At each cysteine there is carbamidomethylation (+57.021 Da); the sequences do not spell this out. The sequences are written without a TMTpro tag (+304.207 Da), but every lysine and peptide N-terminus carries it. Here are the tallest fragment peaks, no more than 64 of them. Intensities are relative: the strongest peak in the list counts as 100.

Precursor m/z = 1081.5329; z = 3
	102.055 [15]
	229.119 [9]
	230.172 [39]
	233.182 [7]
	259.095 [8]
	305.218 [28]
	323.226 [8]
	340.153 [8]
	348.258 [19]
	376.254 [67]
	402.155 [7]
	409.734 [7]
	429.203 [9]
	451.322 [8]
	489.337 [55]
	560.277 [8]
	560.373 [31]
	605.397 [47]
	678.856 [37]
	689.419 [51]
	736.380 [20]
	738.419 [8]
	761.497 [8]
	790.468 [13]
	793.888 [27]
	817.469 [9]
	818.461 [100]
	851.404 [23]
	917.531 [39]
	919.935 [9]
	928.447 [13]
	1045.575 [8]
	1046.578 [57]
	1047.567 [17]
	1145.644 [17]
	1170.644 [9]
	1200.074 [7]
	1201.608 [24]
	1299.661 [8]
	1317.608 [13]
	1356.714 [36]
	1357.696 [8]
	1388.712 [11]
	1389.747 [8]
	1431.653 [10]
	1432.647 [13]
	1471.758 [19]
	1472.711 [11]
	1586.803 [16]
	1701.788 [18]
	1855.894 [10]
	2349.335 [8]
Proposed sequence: ALAEEVEVQDGPNDDGEMFMRPGK [0.90]
Mods: only the fixed ones
Formula: C126[13C]14H222N32[15N]4O47S2
Calculated monoisotopic mass: 3241.5881 Da
Matched intensity: 69%
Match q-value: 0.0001
Source protein: Cytochrome c1, heme protein, mitochondrial (Cyc1, Q9D0M3)
Residues the ladder does not order: Q9-D10, G11-N13, G16-E17, M18-M20, P22-G23
Peak labels:
m/z 818.46: b5+
m/z 376.25: b1+
m/z 1046.58: b7+
m/z 489.34: b2+
m/z 689.42: b4+
m/z 605.40: y3+
m/z 917.53: b6+
m/z 678.86: y9++
m/z 1356.71: y9+
m/z 560.37: b3+
m/z 305.22: whole tag
m/z 793.89: y11++
m/z 736.38: y10++
m/z 348.26: a1+
m/z 1471.76: y10+
m/z 1145.64: b8+
m/z 102.06: E immonium
m/z 790.47: a5+
m/z 1388.71: b10+
m/z 1170.64: y7+
m/z 429.20: internal AEEV
m/z 229.12: internal EV
m/z 259.10: internal EE
m/z 451.32: y1+
m/z 761.50: y4+

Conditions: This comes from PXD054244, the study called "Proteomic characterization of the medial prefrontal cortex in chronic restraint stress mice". This one is from Mus musculus. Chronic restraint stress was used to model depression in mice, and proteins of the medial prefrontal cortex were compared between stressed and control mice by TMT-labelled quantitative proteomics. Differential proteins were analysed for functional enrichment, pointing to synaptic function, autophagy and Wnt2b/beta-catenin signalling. The sample: material: medial prefrontal cortex. Digestion: trypsin. The peptides were measured on Orbitrap Fusion Lumos.